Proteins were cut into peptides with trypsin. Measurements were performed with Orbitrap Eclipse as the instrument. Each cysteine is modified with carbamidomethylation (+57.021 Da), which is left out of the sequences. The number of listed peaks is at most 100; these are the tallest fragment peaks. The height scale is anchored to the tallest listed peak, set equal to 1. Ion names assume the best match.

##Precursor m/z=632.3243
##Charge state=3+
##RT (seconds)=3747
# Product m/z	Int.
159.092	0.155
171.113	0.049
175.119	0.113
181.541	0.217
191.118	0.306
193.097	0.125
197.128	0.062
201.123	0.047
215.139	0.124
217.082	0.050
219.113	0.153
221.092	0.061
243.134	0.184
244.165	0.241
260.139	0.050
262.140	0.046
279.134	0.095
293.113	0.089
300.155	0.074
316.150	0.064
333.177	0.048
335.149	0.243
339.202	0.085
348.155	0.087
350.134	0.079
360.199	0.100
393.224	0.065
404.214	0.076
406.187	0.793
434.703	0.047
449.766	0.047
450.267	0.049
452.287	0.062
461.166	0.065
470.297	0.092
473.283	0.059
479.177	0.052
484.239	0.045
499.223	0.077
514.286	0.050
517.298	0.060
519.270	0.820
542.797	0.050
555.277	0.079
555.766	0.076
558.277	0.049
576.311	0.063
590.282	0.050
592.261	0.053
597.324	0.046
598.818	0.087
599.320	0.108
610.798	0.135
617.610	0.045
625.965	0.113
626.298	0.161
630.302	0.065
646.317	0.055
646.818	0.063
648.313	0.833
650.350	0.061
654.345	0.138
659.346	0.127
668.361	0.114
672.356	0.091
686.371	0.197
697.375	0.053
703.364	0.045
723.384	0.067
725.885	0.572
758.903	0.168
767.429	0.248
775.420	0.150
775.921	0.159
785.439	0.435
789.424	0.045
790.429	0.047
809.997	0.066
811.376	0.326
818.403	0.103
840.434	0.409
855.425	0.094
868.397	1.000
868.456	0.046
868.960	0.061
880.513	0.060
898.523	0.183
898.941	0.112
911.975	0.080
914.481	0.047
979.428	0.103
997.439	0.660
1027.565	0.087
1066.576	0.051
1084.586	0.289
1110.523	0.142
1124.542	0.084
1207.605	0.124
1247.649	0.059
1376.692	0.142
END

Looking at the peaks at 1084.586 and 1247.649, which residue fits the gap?
Gap: 163.063 | Match: tyrosine (Y) | Residue mass: 163.063

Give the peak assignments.
175.119,y1 +R
335.149,y2 +C
406.187,y3 +A
519.270,y4 +I
260.139,y4(2+)
648.313,y5 +E
811.376,y6 +Y
868.397,y7 +G
434.703,y7(2+)
997.439,y8 +E
499.223,y8(2+)
1110.523,y9 +I
555.766,y9(2+)
171.113,b2 +IG
470.297,b5 +LSV
686.371,b7 +SE
785.439,b8 +V
898.523,b9 +I
1027.565,b10 +E
1084.586,b11 +G
1247.649,b12 +Y
1376.692,b13 +E
630.302,y5-H2O
316.150,y5-NH3(2+)
979.428,y8-H2O
452.287,b5-H2O
668.361,b7-H2O
767.429,b8-H2O
880.513,b9-H2O
1066.576,b11-H2O
193.097,int GY-CO
201.123,int LS
215.139,int IE-CO
217.082,int SE
221.092,int GY
243.134,int IE
293.113,int YE
300.155,int IEG
350.134,int EGY
479.177,int EGYE

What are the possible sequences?
IGLSVSEVIEGYEIACR (confidence 0.99)

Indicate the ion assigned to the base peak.
m/z 868.397 is due to y7, that is, the last 7 residues (GYEIACR), charge 1+.